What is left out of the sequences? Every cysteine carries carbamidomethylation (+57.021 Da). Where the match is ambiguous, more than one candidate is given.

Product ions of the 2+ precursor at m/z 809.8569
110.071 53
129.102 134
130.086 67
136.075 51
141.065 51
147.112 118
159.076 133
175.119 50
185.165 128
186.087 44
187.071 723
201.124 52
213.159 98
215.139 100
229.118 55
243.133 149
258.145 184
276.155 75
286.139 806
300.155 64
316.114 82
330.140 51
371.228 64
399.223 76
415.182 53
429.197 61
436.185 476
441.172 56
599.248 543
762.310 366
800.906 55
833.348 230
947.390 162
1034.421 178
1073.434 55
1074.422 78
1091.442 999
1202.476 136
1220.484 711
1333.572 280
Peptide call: GEVLEGSNAYYCEK
Certainty: firm, 99%
Modifications: only the fixed ones
Precursor error: +0.7 ppm
Bonds covered: 12 of 13
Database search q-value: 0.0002
Organism: Homo sapiens
Precursor neutral mass: 1617.699 Da
Ion assignments: 147.112: y1 +K | 276.155: y2 +E | 436.185: y3 +C | 599.248: y4 +Y | 762.310: y5 +Y | 833.348: y6 +A | 947.390: y7 +N | 1034.421: y8 +S | 1091.442: y9 +G | 1220.484: y10 +E | 1333.572: y11 +L | 187.071: b2 +GE | 286.139: b3 +V | 399.223: b4 +L | 129.102: y1-H2O | 130.086: y1-NH3 | 1073.434: y9-H2O | 1074.422: y9-NH3 | 1202.476: y10-H2O | 159.076: a2 | 258.145: a3 | 371.228: a4 | 185.165: VL-CO internal | 186.087: NA internal | 201.124: EV-CO internal | 213.159: VL internal | 215.139: LE-CO internal | 229.118: EV internal | 243.133: LE internal | 300.155: LEG internal | 330.140: GSNA internal | 136.075: Imm-Y

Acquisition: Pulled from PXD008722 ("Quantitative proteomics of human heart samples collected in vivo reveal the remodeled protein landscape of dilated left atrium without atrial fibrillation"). Taxonomy: Homo sapiens. Sample conditions: material: right atrium biopsy; clinical group: mitral valve regurgitation; fraction: 3. Peptides were produced with trypsin as the protease. The instrument was Q Exactive, and the fragmentation method was HCD.